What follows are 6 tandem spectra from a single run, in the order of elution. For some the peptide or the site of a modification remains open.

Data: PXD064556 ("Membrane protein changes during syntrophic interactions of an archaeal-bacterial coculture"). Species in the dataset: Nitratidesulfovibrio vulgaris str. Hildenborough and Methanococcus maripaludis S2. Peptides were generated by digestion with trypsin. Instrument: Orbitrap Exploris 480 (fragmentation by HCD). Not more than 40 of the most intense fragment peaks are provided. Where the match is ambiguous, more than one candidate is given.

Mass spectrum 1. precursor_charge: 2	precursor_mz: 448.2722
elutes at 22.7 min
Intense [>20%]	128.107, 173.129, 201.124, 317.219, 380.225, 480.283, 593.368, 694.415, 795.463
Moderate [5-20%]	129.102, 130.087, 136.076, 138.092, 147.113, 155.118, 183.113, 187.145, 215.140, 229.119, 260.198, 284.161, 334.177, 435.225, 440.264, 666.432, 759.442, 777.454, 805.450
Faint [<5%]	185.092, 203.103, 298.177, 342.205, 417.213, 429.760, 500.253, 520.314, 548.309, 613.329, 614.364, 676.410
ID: VTTLYGLK at M+1
Confidence: 99%
Other candidates: nothing close
Calculated mass: 893.5222 Da
Bond coverage: 7 of 7
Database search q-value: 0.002
Taxon: Methanococcus maripaludis
Residues whose order the peaks leave open: none
Ions assigned:
m/z 129.102: y1-H2O
m/z 130.087: y1-NH3
m/z 136.076: Imm-Y
m/z 147.113: y1
m/z 173.129: a2
m/z 183.113: b2-H2O
m/z 185.092: int. TT-H2O
m/z 187.145: int. TL-CO
m/z 201.124: b2
m/z 203.103: int. TT
m/z 215.140: int. TL
m/z 260.198: y2
m/z 284.161: b3-H2O
m/z 317.219: y3
m/z 334.177: int. LYG
m/z 435.225: int. TLYG
m/z 480.283: y4
m/z 593.368: y5
m/z 676.410: y6-H2O
m/z 694.415: y6
m/z 777.454: y7-H2O
m/z 795.463: y7

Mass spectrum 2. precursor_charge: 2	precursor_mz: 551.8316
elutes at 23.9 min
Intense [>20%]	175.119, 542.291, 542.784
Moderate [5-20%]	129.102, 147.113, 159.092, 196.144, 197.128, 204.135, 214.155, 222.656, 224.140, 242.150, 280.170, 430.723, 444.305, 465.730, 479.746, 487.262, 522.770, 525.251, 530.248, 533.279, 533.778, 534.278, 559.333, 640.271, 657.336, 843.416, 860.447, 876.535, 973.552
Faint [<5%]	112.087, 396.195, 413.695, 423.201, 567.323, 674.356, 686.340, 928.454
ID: KSEILDVIGK at M+1
Confidence: 70%
Other candidates: nothing close
Ions assigned:
m/z 129.102: y1-H2O
m/z 147.113: y1
m/z 204.135: y2
m/z 973.552: y9

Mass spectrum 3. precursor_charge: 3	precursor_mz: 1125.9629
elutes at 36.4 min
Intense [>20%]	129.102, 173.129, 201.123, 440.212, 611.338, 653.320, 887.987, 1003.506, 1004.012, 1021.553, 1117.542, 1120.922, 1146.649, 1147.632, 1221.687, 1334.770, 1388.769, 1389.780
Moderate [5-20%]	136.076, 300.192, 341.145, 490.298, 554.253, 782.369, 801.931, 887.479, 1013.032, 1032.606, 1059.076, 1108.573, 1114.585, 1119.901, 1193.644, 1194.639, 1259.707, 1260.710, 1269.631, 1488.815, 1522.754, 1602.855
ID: PVAALIREEIEIPENVNVEIN[+0.9840]GSTVVVKSGAK
Confidence: 80%
Other candidates: nothing close
Ions assigned:
m/z 129.102: y1-H2O
m/z 201.123: y2-NH3
m/z 300.192: int. TVV
m/z 341.145: int. PEN
m/z 440.212: int. PENV
m/z 490.298: y5
m/z 554.253: int. PENVN
m/z 611.338: b11++
m/z 801.931: y16++
m/z 887.479: b16++
m/z 887.987: b16++ iso1
m/z 1013.032: y20-NH3++
m/z 1021.553: y20++
m/z 1032.606: y11
m/z 1147.632: y12
m/z 1221.687: b11
m/z 1260.710: y13
m/z 1334.770: b12
m/z 1389.780: y14
m/z 1488.815: y15
m/z 1602.855: y16

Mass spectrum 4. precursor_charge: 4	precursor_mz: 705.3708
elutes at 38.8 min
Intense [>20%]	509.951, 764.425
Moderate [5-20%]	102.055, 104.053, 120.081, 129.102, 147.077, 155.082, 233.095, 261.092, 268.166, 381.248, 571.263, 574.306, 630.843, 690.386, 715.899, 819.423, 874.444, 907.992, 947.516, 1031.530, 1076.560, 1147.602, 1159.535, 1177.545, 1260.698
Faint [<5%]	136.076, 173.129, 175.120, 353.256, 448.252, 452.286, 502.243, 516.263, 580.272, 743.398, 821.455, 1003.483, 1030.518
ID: MESVKDALESSIPGIIAEKEEISSVR at M+1
Confidence: 99%
Other candidates: nothing close
Calculated mass: 2816.4477 Da
Bond coverage: 14 of 25
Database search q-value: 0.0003
Taxon: Methanococcus maripaludis
Residues whose order the peaks leave open: M1-E2, S3-L8, G14-I15, E21-I22, S23-V25
Ions assigned:
m/z 102.055: Imm-E
m/z 104.053: Imm-M
m/z 155.082: int. PG
m/z 175.120: y1
m/z 233.095: a2
m/z 261.092: b2
m/z 268.166: int. IPG
m/z 381.248: int. IPGI
m/z 448.252: y4
m/z 452.286: int. PGIIA
m/z 502.243: b9++
m/z 509.951: y14+++
m/z 574.306: y10++
m/z 580.272: b11-H2O++
m/z 630.843: y11++
m/z 690.386: y6
m/z 715.899: y13++
m/z 764.425: y14++
m/z 819.423: y7
m/z 874.444: b8
m/z 907.992: y17++
m/z 947.516: y8
m/z 1003.483: b9
m/z 1076.560: y9
m/z 1147.602: y10
m/z 1159.535: b11-H2O
m/z 1177.545: b11
m/z 1260.698: y11

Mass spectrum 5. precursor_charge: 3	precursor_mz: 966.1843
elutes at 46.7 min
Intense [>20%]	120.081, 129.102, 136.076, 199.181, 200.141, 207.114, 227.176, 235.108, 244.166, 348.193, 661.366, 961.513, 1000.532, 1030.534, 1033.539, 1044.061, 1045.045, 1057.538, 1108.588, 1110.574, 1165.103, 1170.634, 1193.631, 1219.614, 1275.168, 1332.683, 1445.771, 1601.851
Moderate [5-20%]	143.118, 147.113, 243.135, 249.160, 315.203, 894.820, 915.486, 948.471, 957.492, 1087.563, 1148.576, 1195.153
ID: AYIYGLESGLLDGVIIADKEDGFAAAPK
Confidence: 90%
Other candidates: nothing close
Calculated mass: 2895.4906 Da
Bond coverage: 18 of 27
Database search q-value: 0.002
Taxon: Methanococcus maripaludis
Residues whose order the peaks leave open: A1-Y2, G9-L10, L11-D12, G13-V14, K19-D21, G22-A25
Ions assigned:
m/z 120.081: Imm-F
m/z 129.102: y1-H2O
m/z 136.076: Imm-Y
m/z 147.113: y1
m/z 199.181: int. LL-CO
m/z 207.114: a2
m/z 227.176: int. LL
m/z 235.108: b2
m/z 243.135: int. LE
m/z 244.166: y2
m/z 315.203: y3
m/z 348.193: b3
m/z 661.366: y7
m/z 915.486: y18++
m/z 1000.532: y20++
m/z 1033.539: y10
m/z 1044.061: y21++
m/z 1108.588: y22++
m/z 1148.576: y11
m/z 1165.103: y23++
m/z 1193.631: y24++
m/z 1219.614: y12
m/z 1275.168: y25++
m/z 1332.683: y13
m/z 1445.771: y14
m/z 1601.851: y16

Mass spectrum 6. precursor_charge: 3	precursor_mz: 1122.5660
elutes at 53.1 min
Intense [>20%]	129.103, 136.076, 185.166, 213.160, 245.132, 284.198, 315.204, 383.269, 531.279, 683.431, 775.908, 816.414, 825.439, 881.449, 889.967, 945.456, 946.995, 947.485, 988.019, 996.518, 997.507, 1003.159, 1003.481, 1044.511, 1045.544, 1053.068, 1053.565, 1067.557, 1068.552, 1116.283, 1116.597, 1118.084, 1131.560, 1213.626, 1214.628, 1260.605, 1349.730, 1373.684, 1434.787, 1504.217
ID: KKLSFSSSEEIISNVENVLESVEGEVSEPAK at M+1
Confidence: 55%
Other candidates: KKLSFSSSEEIISNVEN[+0.9840]VLESVEGEVSEPAK, probability 35%
Taxon: Methanococcus maripaludis
Ions assigned (top candidate):
m/z 129.103: b2++
m/z 185.166: int. VL-CO
m/z 213.160: int. VL
m/z 315.204: y3
m/z 531.279: y5
m/z 775.908: b14++
m/z 816.414: y8
m/z 825.439: b15++
m/z 881.449: b16-NH3++
m/z 889.967: b16++
m/z 945.456: y9
m/z 946.995: b17++
m/z 988.019: b18-NH3++
m/z 996.518: b18++
m/z 1044.511: y10
m/z 1053.068: b19++
m/z 1053.565: b19++ iso1
m/z 1131.560: y11
m/z 1260.605: y12
m/z 1349.730: b12
m/z 1373.684: y13